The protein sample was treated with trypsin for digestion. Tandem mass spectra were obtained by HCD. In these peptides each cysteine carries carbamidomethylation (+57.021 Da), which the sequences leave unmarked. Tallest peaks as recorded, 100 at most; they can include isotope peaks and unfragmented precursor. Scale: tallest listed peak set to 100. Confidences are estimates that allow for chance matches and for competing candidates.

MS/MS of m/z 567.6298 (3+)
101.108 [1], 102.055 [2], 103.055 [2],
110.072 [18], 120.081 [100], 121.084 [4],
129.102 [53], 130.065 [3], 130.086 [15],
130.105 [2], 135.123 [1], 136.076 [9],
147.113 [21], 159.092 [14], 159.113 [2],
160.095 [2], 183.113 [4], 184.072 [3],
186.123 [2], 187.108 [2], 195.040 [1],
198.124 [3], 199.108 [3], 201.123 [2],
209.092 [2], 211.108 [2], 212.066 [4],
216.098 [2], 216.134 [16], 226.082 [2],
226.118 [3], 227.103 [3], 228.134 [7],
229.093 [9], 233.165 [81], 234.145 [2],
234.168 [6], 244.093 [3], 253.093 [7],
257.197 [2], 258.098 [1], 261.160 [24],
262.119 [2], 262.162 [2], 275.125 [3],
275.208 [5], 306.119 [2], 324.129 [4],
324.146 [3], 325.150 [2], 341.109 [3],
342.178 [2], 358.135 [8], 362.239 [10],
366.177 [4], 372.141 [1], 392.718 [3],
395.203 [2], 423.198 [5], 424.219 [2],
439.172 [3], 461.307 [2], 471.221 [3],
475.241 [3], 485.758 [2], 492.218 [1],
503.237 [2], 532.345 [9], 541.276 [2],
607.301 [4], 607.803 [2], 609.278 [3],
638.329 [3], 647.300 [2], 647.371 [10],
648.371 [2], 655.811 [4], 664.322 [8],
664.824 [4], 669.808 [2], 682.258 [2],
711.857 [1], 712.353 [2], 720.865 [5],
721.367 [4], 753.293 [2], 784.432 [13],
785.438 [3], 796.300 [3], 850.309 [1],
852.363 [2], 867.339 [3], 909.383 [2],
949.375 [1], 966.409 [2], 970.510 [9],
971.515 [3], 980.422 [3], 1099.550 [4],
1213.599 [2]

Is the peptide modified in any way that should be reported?
No, none to report.

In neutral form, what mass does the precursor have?
The calculation (m/z − 1.00728) × 3 returns 1699.868 Da.

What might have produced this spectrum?
LFINNEWHDAVSKK (confident, 99%)

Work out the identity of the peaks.
101.108 is imm K, 102.055 is imm E, 110.072 is imm H, 120.081 is imm F, 121.084 is imm F isotope, 129.102 is y1-H2O, 130.086 is y1-NH3, 130.105 is y1-H2O isotope, 147.113 is y1, 159.092 is imm W, 159.113 is VS-CO internal, 160.095 is imm W isotope, 187.108 is VS internal, 198.124 is SK-H2O internal, 216.098 is NE-CO internal, 216.134 is SK internal, 226.082 is NE-H2O internal, 228.134 is IN internal, 229.093 is NN internal, 233.165 is a2, 234.168 is a2 isotope, 244.093 is NE internal, 253.093 is HD internal, 257.197 is y2-H2O, 261.160 is b2, 262.162 is b2 isotope, 275.208 is y2, 324.129 is HDA internal, 324.146 is WH internal, 342.178 is INN internal, 358.135 is NNE internal, 362.239 is y3, 392.718 is y7++, 423.198 is HDAV internal, 439.172 is WHD internal, 461.307 is y4, 471.221 is INNE internal, 485.758 is y8++, 532.345 is y5, 541.276 is y9-H2O++, 607.301 is y10++, 607.803 is y10++ isotope, 647.371 is y6, 648.371 is y6 isotope, 655.811 is y11-NH3++, 664.322 is y11++, 664.824 is y11++ isotope, 711.857 is y12-H2O++, 712.353 is y12-NH3++, 720.865 is y12++, 721.367 is y12++ isotope, 784.432 is y7, 785.438 is y7 isotope, 970.510 is y8, 971.515 is y8 isotope, 1099.550 is y9, 1213.599 is y10

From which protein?
Aldehyde dehydrogenase X, mitochondrial (Aldh1b1, Q9CZS1), residues 41 to 54.